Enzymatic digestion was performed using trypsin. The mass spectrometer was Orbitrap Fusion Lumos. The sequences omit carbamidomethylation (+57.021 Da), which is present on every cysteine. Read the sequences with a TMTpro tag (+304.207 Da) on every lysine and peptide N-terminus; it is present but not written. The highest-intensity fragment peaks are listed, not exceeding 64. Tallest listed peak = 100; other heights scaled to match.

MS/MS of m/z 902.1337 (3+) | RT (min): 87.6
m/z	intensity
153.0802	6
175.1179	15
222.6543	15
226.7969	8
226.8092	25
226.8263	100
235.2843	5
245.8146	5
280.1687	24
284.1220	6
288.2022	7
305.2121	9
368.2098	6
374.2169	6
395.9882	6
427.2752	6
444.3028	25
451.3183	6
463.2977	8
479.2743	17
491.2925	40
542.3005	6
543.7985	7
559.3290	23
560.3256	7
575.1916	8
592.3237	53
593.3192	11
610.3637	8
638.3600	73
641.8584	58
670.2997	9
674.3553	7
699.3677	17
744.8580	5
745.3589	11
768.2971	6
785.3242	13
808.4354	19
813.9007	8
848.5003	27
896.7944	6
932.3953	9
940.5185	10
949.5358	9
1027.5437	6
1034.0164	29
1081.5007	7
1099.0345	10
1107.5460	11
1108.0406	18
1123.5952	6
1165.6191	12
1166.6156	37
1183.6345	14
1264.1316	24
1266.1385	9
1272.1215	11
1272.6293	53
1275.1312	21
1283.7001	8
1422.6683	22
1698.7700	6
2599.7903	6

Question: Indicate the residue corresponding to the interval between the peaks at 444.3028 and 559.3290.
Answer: The separation is 115.0262, consistent with aspartate (D) at residue mass 115.0269.

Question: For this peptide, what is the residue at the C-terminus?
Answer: That is arginine (R).

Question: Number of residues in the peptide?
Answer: 20 amino acid residues.

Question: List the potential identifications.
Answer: WFPLTENDDVPEGLLDDRLR
Posterior probability: 0.99

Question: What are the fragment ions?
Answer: y1+ = 175.1179, y3++ = 222.6543, y4++ = 280.1687, internal PEG = 284.1220, y2+ = 288.2022, tag ion = 305.2121, y3-NH3+ = 427.2752, y3+ = 444.3028, a1+ = 463.2977, y8++ = 479.2743, b1+ = 491.2925, y4-NH3+ = 542.3005, y9++ = 543.7985, y4+ = 559.3290, y10++ = 592.3237, a2+ = 610.3637, b2+ = 638.3600, y11++ = 641.8584, internal PLTEND = 670.2997, y5+ = 674.3553, y12++ = 699.3677, y14++ = 813.9007, b4+ = 848.5003, y8-NH3+ = 940.5185, b5+ = 949.5358, y18++ = 1034.0164, y19-NH3++ = 1099.0345, y19++ = 1107.5460, y19++ M+1 = 1108.0406, y10-H2O+ = 1165.6191, y10-NH3+ = 1166.6156, y10+ = 1183.6345, b9+ = 1422.6683